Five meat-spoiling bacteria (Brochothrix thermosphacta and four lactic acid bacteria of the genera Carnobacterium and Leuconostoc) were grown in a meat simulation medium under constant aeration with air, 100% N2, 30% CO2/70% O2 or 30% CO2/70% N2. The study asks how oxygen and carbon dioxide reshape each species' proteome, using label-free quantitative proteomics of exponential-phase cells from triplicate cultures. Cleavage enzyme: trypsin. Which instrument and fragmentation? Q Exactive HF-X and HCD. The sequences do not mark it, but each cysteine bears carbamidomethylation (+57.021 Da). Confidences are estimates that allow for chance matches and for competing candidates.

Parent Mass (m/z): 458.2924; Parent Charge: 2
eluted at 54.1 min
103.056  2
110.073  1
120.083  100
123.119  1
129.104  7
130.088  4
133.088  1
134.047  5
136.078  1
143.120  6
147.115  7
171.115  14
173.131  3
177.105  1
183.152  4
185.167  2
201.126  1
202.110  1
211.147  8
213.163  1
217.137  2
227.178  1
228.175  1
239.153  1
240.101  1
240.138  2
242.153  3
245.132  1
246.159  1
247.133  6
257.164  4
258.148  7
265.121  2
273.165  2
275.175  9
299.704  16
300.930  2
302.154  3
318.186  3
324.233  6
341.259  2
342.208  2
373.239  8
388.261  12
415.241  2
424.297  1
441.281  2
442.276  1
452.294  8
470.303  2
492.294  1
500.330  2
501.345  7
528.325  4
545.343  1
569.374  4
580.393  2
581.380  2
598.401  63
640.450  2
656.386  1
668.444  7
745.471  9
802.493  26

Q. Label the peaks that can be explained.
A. 120.083 imm. F | 129.104 y1-H2O | 130.088 y1-NH3 | 143.120 a2 | 147.115 y1 | 171.115 b2 | 183.152 int PL-CO | 211.147 int PL | 217.137 int FP-CO | 227.178 int LL | 242.153 int LQ | 245.132 int FP | 257.164 y2-H2O | 258.148 y2-NH3 | 275.175 y2 | 299.704 y5++ | 302.154 int GFP | 318.186 b3 | 324.233 int PLL | 373.239 y6++ | 388.261 y3 | 415.241 b4 | 452.294 int PLLQ | 500.330 a5 | 501.345 y4 | 528.325 b5 | 598.401 y5 | 745.471 y6 | 802.493 y7

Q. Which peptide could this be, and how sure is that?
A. LGFPLLQK 99%

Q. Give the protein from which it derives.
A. Glycine--tRNA ligase alpha subunit (glyQ, A0AAW8R830, Carnobacterium divergens), residues 286 to 293; the same sequence is also encoded elsewhere (other genes: 1).

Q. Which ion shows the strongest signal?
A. That's imm. F at m/z 120.083, in other words the immonium ion of phenylalanine.

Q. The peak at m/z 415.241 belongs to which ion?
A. m/z 415.241 is due to b4, that is, the first 4 residues (LGFP), charge 1+.

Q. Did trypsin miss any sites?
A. Zero.